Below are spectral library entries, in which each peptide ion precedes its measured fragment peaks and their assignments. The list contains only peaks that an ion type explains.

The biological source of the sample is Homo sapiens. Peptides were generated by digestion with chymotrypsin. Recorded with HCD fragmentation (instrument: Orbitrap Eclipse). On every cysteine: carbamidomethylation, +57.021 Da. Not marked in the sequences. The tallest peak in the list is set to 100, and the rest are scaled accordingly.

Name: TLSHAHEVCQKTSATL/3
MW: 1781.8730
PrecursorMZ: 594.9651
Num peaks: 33
132.102 22 y1
187.144 100 a2
209.103 7 int HA
215.139 24 b2
225.099 13 int SH
233.150 24 y2
296.136 10 int SHA
324.168 5 b6²⁺
379.683 5 b7-H2O²⁺
388.690 20 b7²⁺
433.198 6 int SHAH
438.223 8 b8²⁺
510.270 9 b5
518.240 6 b9²⁺
582.275 6 b10²⁺
620.361 7 y6
646.316 5 b11²⁺
647.331 12 b6
687.841 5 b12-H2O²⁺
696.839 9 b12²⁺
741.363 6 y13²⁺
758.372 7 b7-H2O
766.875 9 b14-H2O²⁺
767.368 10 b14-NH3²⁺
775.880 13 b14²⁺
776.377 28 b7
784.885 26 y14²⁺
817.401 8 b15-H2O²⁺
875.443 15 b8
908.458 14 y8
1035.481 9 b9
1163.536 12 b10
1273.625 6 y11
Probability correct: 0.99

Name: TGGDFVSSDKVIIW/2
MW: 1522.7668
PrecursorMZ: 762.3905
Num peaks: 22
120.080 100 Imm-F
159.076 19 b2
159.092 20 Imm-W
205.097 64 y1
216.097 15 b3
230.077 15 int GGD
318.181 44 y2
331.125 62 b4
418.194 15 int SSDK
450.199 18 a5
460.184 20 b5-H2O
478.194 33 b5
549.268 17 a6
559.254 20 b6-H2O
577.267 27 b6
947.521 16 y8
994.449 20 b10
1075.508 18 b11-H2O
1093.514 62 b11
1206.599 58 b12
1207.601 59 b12 M+1
1319.672 15 b13
Probability correct: 0.99